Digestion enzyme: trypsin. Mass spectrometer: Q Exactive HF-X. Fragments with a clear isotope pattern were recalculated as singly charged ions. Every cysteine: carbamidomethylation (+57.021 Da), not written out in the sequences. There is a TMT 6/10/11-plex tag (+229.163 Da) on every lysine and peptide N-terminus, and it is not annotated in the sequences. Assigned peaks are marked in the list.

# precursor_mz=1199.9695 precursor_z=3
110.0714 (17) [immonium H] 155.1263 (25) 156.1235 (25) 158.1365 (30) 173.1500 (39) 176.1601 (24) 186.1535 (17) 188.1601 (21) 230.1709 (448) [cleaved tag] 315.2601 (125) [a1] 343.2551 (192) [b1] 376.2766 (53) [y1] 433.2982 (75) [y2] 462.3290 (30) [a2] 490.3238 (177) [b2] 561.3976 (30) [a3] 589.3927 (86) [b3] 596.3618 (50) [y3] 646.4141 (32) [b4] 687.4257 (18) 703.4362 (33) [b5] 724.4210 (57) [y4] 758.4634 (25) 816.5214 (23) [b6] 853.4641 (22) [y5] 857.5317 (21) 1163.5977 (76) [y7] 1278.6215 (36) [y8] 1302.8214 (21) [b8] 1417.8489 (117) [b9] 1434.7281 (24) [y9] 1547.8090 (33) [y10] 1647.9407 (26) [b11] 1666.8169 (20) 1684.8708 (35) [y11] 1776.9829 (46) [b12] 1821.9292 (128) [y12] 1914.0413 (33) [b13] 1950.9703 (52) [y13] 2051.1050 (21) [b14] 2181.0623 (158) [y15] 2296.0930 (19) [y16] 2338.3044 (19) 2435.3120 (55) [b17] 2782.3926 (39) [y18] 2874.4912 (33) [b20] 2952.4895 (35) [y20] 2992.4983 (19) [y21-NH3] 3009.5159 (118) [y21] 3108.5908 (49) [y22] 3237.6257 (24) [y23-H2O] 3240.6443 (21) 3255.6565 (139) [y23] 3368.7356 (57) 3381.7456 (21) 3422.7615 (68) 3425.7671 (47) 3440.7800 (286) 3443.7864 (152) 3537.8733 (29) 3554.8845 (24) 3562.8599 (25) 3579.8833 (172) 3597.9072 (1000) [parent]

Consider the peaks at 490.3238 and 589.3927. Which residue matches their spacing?
gap=99.0689; residue=valine (V); residue mass=99.0684

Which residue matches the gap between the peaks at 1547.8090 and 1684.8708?
Gap 137.0618: histidine (H), residue mass 137.0589.

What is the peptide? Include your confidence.
* IFVGGIKEDTEEHHLRDYFEQYGK, 99%

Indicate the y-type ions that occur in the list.
y1, y2, y3, y4, y5, y7, y8, y9, y10, y11, y12, y13, y15, y16, y18, y20, y21, y22 and y23.

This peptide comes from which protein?
Heterogeneous nuclear ribonucleoprotein A1 (HNRNPA1, P09651), residues 107 to 130 (not unique: other genes encoding it, 2).

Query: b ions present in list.
b1, b2, b3, b4, b5, b6, b8, b9, b11, b12, b13, b14, b17 and b20.